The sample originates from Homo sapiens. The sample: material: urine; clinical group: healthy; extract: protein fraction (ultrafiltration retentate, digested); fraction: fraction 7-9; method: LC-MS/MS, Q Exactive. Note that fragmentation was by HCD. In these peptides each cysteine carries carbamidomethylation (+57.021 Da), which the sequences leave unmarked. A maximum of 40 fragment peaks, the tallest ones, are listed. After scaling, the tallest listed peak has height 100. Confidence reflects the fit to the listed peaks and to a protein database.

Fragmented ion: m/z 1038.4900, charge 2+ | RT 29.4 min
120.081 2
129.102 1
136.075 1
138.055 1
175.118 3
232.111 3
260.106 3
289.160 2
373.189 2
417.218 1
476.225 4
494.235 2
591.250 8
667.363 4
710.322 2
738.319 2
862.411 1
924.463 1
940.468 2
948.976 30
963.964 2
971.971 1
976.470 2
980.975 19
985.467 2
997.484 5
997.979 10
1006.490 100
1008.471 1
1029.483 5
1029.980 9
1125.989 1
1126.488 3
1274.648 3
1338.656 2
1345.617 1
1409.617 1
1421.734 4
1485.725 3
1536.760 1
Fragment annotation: 175.118 y1, 289.160 y3, 417.218 y4, 667.363 y6, 924.463 y8, 1338.656 y12, 1485.725 y13, 980.975 y17²⁺, 476.225 b4, 591.250 b5, 738.319 b6, 1409.617 b12, 1421.734 y13-CH4SO, 1536.760 y14-CH4SO, 948.976 y17-CH4SO²⁺, 971.971 y17-H2O²⁺, 1345.617 b12-CH4SO, 710.322 a6, 1006.490 prec-CH4SO²⁺, 1029.483 prec-H2O²⁺, 1029.980 prec-NH3²⁺, 120.081 imm(F)
Match: DGFRDFPAM[Oxidation]VQELHQGGR
Confidence: secure, 99%
Not ruled out: none in contention
PTMs: oxidation on M9; Chemical formula: C89H134N28O28S; Calculated mass: 2074.9643 Da; Matched intensity: 82%; Cleavages seen: 9 of 17; Neutral mass: 2074.965 Da